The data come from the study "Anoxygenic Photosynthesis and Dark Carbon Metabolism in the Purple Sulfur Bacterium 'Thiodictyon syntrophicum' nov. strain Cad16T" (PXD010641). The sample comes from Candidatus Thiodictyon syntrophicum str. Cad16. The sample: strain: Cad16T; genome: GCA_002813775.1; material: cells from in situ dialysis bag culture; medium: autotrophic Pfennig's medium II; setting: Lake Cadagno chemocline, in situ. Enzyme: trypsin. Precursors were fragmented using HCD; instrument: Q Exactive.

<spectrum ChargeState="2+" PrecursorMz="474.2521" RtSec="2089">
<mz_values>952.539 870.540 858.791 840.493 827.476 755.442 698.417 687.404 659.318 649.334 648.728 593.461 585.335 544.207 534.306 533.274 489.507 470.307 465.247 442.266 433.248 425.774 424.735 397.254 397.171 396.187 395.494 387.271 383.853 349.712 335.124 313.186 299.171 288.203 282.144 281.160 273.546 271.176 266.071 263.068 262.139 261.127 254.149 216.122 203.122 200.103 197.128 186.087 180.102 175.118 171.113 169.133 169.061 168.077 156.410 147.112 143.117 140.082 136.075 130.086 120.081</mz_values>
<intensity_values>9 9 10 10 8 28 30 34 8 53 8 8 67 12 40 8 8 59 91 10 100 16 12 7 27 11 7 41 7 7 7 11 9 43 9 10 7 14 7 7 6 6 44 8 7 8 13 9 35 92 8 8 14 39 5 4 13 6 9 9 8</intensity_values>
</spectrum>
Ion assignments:
175.118 y1
288.203 y2
387.271 y3
534.306 y4
649.334 y5
186.087 b2
299.171 b3
470.307 y4-CH4SO
585.335 y5-CH4SO
698.417 y6-CH4SO
755.442 y7-CH4SO
168.077 b2-H2O
169.061 b2-NH3
281.160 b3-H2O
282.144 b3-NH3
396.187 b4-H2O
397.171 b4-NH3
544.207 b5-NH3
271.176 a3
465.247 parent-H2O^2
143.117 int(GI-CO)
171.113 int(GI)
263.068 int(DM[Oxidation])
ID: QGIDM[Oxidation]VIR (0.99)
Modifications: oxidation on M5 | Theoretical neutral mass: 946.4906 Da | Precursor mass error: -1.0 ppm | Cleavages seen: 6 of 7 | Protein: Large ribosomal subunit protein bL28 (rpmB, A0A2K8UC65) | Residues: 62-69 | Observed mass: 946.490 Da | Order not fixed by the main ion series: Q1-G2